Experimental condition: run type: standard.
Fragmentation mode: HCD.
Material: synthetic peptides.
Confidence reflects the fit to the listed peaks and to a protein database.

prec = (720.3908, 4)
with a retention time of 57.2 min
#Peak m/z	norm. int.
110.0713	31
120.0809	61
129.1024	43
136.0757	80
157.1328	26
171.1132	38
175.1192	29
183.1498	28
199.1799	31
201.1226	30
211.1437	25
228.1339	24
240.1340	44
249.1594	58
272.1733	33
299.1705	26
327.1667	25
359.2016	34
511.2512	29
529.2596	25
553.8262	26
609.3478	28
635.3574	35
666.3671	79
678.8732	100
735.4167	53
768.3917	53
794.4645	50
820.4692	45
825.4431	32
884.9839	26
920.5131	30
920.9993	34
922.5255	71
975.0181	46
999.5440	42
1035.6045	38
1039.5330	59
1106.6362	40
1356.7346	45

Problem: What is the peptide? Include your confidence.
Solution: IGSSPSPAALSAAEGLISYAIQKGHLSPR
Confidence in the match: confident

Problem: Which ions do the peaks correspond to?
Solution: 110.0713 immonium H; 136.0757 immonium Y; 171.1132 b2; 175.1192 y1; 201.1226 LS internal; 228.1339 y4-NH3++; 240.1340 b3-H2O; 272.1733 y2; 327.1667 b4-H2O; 359.2016 y3; 511.2512 b6-H2O; 529.2596 b6; 553.8262 y10++; 609.3478 y5; 635.3574 y11++; 666.3671 y6; 678.8732 y12++; 735.4167 y13++; 768.3917 b9; 794.4645 y7; 820.4692 y15++; 884.9839 y16++; 920.5131 y17++; 922.5255 y8; 999.5440 y19++; 1035.6045 y9; 1039.5330 b12; 1106.6362 y10; 1356.7346 y12

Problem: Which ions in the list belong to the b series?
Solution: b2, b6, b9 and b12.

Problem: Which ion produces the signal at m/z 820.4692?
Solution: The peak at m/z 820.4692 is y15++: the last 15 residues (GLISYAIQKGHLSPR), charge 2+.